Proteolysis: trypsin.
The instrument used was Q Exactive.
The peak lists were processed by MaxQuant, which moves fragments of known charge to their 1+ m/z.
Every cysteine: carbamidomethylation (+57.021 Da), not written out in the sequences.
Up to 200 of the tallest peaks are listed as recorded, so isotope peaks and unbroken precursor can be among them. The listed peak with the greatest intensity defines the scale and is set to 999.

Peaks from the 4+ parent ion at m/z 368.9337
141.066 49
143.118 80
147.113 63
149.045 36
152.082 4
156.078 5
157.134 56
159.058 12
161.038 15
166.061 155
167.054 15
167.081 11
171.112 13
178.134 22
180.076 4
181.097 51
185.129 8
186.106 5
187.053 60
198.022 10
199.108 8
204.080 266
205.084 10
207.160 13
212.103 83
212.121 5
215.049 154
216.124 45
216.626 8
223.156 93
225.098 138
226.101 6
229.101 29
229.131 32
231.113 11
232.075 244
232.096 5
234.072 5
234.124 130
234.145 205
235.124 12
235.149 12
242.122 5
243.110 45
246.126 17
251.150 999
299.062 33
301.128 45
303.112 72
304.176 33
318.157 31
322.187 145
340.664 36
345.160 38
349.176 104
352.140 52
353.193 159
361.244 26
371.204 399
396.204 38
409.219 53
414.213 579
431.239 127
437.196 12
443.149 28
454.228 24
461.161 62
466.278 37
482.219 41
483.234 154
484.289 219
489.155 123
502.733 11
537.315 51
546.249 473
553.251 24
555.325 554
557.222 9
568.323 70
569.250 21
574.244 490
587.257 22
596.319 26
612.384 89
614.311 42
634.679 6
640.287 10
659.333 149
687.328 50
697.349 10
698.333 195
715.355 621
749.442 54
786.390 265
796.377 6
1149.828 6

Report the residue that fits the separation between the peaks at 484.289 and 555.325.
Measured gap 71.036 versus residue mass 71.037: a match to alanine (A).

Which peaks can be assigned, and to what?
147.113 y(1) | 157.134 int(IA-CO) | 185.129 int(IA) | 186.106 y(3)^2 | 204.080 int(AC-CO) | 205.084 int(AC-CO)+i | 223.156 a(2) | 225.098 int(HS) | 226.101 int(HS)+i | 232.075 int(AC) | 234.145 y(2) | 235.149 y(2)+i | 251.150 b(2) | 301.128 int(HY) | 303.112 int(ACA) | 322.187 int(AIH) | 340.664 y(11)^4 | 345.160 int(CIA) | 349.176 y(6)-H2O^2 | 353.193 y(3)-H2O | 371.204 y(3) | 396.204 b(3)-H2O | 409.219 int(AIHS) | 414.213 b(3) | 461.161 int(HYC) | 466.278 y(4)-H2O | 482.219 int(CAIH) | 484.289 y(4) | 537.315 y(5)-H2O | 546.249 a(4) | 555.325 y(5) | 574.244 b(4) | 659.333 a(5) | 687.328 b(5) | 697.349 y(6)-H2O | 698.333 y(6)-NH3 | 715.355 y(6) | 786.390 y(7)

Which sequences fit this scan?
LHYCIACAIHSK 0.99